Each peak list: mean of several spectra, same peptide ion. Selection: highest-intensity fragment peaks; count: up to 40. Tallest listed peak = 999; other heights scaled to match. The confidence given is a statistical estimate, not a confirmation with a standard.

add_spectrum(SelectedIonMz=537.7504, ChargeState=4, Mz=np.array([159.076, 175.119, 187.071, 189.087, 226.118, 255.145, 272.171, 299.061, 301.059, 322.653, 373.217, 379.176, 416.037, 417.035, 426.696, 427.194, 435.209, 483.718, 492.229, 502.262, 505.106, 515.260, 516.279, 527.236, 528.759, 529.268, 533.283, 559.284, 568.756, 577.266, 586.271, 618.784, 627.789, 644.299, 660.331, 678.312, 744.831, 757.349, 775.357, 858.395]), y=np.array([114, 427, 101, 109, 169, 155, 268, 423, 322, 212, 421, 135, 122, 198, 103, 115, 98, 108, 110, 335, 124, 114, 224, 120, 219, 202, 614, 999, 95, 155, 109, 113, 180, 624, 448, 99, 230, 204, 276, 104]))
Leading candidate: REKDDPQNSTTTDTGETPR
Est. probability: 99%
Molecular formula: C84H138N28O38
Calculated mass: 2146.9727 Da
Bonds covered: 12 of 18
Order taken from the database: R1-D4, P6-Q7, S9-T10
Peak annotations: int(TG) (159.08), y1 (175.12), int(GE) (187.07), int(ST) (189.09), int(PQ) (226.12), y2-NH3 (255.15), y2 (272.17), b5^2+ (322.65), y3 (373.22), y7-H2O^2+ (379.18), b7-NH3^2+ (426.70), int(PQNS) (427.19), b7^2+ (435.21), b8-NH3^2+ (483.72), b8^2+ (492.23), y4 (502.26), b9-NH3^2+ (527.24), b4 (529.27), y5 (559.28), b10-H2O^2+ (577.27), b10^2+ (586.27), b11-H2O^2+ (627.79), b5 (644.30), y6 (660.33), b12-H2O^2+ (678.31), b13^2+ (744.83), y7-H2O (757.35), y7 (775.36), y8-H2O (858.40)

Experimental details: Organism of origin: Escherichia coli. The fragmentation method was HCD.